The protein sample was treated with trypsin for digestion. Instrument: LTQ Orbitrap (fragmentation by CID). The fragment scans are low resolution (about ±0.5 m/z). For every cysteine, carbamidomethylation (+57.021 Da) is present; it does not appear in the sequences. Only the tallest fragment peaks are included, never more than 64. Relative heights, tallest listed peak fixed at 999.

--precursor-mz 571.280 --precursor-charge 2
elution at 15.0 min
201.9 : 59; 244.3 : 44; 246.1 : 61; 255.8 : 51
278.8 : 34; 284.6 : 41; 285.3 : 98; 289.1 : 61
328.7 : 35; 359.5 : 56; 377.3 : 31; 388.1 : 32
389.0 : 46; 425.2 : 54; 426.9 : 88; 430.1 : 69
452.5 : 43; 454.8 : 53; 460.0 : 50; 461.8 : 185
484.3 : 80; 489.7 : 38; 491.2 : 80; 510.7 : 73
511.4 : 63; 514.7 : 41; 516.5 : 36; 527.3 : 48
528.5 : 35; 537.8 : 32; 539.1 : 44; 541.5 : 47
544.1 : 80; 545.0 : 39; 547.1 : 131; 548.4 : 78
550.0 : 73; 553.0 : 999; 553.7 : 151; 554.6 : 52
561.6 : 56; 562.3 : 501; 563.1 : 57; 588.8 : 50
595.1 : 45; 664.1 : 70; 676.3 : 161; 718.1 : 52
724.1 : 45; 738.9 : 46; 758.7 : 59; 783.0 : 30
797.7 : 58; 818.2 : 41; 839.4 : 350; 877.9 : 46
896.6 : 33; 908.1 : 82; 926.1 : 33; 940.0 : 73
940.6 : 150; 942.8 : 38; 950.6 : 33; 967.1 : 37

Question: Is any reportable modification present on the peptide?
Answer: No, none to report.

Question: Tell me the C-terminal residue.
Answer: Arginine, written R.

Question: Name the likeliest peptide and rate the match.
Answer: NSTYESTIAR (firm, 99%)

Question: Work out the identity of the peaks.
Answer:
| m/z | ion |
|---|---|
| 201.9 | b2 |
| 246.1 | y2 |
| 461.8 | y8-H2O(2+) |
| 547.1 | y5 |
| 562.3 | p-H2O(2+) |
| 595.1 | b5 |
| 664.1 | b6-H2O |
| 676.3 | y6 |
| 839.4 | y7 |

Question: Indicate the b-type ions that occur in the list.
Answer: b2 and b5.

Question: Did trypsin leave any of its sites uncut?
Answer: Zero.